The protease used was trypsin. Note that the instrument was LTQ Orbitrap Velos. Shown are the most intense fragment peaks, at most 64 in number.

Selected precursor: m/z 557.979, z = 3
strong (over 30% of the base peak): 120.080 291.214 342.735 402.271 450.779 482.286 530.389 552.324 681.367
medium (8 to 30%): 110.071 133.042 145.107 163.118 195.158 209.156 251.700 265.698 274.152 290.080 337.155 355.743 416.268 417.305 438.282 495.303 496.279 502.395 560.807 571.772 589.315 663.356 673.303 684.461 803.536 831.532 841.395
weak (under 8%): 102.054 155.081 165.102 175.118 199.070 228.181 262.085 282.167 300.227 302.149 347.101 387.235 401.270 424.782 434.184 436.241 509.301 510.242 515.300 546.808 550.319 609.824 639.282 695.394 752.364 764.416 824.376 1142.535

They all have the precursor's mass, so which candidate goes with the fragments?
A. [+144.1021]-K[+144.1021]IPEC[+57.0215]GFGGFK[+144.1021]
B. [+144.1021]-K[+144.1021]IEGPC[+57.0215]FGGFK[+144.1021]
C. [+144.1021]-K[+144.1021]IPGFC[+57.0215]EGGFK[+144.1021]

Answer: C
Matching the b and y ions to the spectrum gives 12 for A, 12 for B and 19 for C.

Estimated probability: 0.99
Annotated peaks:
immonium E 102.054
immonium F 120.080
immonium C(cam) 133.042
tag ion 145.107
internal-PG 155.081
b1^2 209.156
internal-C[+57.0215]E-CO 262.085
b2^2 265.698
internal-C[+57.0215]E 290.080
y1 291.214
internal-PGF 302.149
b4^2 342.735
internal-C[+57.0215]EG 347.101
b5^2 416.268
b1 417.305
y2 438.282
y3 495.303
b6^2 496.279
a2 502.395
b2 530.389
y4 552.324
b7^2 560.807
y9^2 571.772
b8^2 589.315
y5-H2O 663.356
y5 681.367
b4 684.461
a5 803.536
y6-NH3 824.376
b5 831.532
y6 841.395
y9 1142.535